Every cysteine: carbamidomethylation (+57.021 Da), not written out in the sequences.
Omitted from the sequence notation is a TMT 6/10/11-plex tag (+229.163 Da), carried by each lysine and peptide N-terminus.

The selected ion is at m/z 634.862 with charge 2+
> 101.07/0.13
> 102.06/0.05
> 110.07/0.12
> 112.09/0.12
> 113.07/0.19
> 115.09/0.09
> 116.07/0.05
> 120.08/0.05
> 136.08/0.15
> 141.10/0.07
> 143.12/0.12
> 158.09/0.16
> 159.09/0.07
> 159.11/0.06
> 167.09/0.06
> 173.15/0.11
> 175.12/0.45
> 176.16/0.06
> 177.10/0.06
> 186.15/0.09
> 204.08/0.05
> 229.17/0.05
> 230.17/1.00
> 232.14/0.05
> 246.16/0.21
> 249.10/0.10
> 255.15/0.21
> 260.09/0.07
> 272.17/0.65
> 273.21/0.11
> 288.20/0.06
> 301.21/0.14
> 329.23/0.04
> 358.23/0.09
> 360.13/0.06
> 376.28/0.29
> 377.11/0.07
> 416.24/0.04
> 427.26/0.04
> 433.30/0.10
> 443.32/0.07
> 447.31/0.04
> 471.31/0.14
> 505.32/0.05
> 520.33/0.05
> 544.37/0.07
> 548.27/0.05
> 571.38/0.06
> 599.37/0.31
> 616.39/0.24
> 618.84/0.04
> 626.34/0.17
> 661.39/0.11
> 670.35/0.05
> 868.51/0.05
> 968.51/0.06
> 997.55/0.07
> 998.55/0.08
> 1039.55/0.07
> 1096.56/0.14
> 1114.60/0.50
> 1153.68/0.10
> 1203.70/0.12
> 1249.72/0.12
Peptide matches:
  AGLQPTAEPR, 99%
Molecular formula: C52[13C]4H94N15[15N]O17
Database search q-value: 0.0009
Source protein: Acetolactate synthase large subunit (H16_A2231, Q0K9J3)
Termini: one end was not made by the enzyme
Residues the ladder does not order: P5-A7
Fragment ions: y1 (175.12), y2 (272.17), y6 (670.35), y9 (968.51), b1 (301.21), b2 (358.23), b3 (471.31), b4 (599.37), b7 (868.51), b8 (997.55), y1-NH3 (158.09), y2-NH3 (255.15), a1 (273.21), a3 (443.32), a4 (571.38), immonium Q (101.07), immonium E (102.06), immonium R-NH3 (112.09), intact tag (230.17), b8 isotope (998.55)

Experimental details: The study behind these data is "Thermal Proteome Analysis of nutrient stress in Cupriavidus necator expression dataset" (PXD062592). This one is from Cupriavidus necator H16. Experimental condition: strain: H16; material: cells. The protease used was trypsin. What were the spectra measured on? Q Exactive. Where isotope peaks gave a fragment's charge, it was converted to its singly charged m/z.